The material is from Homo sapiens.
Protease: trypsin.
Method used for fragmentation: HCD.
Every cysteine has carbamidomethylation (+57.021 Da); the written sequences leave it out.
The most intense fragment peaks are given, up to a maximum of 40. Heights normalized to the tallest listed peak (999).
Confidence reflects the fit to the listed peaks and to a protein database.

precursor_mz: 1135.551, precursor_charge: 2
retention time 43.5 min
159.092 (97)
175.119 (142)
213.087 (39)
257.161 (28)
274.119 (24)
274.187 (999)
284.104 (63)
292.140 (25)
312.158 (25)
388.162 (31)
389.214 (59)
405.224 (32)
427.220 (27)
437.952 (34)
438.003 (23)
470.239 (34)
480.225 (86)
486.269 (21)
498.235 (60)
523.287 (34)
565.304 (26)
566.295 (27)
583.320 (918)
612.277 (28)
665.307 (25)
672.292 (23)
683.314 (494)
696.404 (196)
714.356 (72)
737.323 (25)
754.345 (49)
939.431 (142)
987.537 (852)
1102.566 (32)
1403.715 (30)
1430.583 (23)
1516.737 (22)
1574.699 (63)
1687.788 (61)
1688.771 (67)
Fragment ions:
* 159.092 = imm. W
* 175.119 = y1
* 213.087 = DP internal
* 257.161 = y2-NH3
* 274.119 = SW internal
* 274.187 = y2
* 292.140 = PGH internal
* 312.158 = b3
* 388.162 = SWN internal
* 389.214 = y3
* 405.224 = PGHL internal
* 470.239 = a4
* 480.225 = b4-H2O
* 486.269 = y4
* 498.235 = b4
* 565.304 = y5-H2O
* 566.295 = y5-NH3
* 583.320 = y5
* 612.277 = b5
* 665.307 = b6-H2O
* 683.314 = b6
* 696.404 = y6
* 737.323 = b7-NH3
* 754.345 = b7
* 939.431 = b9
* 987.537 = y9
* 1102.566 = y10
* 1516.737 = y14
* 1574.699 = b15
* 1687.788 = b16
Interpretation: (pyro)-QLSWNAANATQDPGHLPPDVR (confidence 0.99)
Mods: cyclisation to pyroglutamate on the N-terminus; Elemental formula: C99H148N30O32; Calculated mass: 2269.0876 Da; Share of listed intensity explained: 92%; From protein: G-protein-signaling modulator 1 (GPSM1, Q86YR5); Position in protein: 162-182; Precursor neutral mass: 2269.087 Da; Order taken from the database: Q1-S3, N8-A9, T10-Q11, P13-H15